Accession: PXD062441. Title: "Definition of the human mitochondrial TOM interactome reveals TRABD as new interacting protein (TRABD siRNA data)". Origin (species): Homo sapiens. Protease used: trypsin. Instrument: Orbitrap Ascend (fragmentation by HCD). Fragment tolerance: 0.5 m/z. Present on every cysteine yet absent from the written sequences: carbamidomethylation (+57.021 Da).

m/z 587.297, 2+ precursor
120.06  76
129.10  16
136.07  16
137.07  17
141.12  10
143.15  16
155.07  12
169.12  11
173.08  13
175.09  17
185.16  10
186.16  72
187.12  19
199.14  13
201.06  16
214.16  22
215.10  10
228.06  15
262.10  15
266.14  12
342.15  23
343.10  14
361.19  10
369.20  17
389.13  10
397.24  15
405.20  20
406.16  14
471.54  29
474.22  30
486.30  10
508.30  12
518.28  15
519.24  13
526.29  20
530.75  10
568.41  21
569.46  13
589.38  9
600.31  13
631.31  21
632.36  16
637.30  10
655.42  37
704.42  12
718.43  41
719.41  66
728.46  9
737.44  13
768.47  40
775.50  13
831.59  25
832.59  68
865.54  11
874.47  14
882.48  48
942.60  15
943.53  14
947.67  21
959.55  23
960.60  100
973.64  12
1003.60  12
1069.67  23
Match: SGFNLEELEK[Label:13C(6)15N(2)]
Confidence: secure, 99%
Modifications: a heavy SILAC label on K10 | Monoisotopic mass: 1172.5805 Da | Source protein: Guanine nucleotide-binding protein-like 3 (GNL3, Q9BVP2) | Precursor neutral mass: 1172.579 Da
Peak labels: 155.07: y1+ | 397.24: y3+ | 526.29: y4+ | 655.42: y5+ | 768.47: y6+ | 882.48: y7+ | 137.07: y1-H2O+ | 266.14: y2-H2O+ | 508.30: y4-H2O+ | 637.30: y5-H2O+ | 389.13: b4-NH3+ | 631.31: b6-NH3+ | 120.06: Imm-F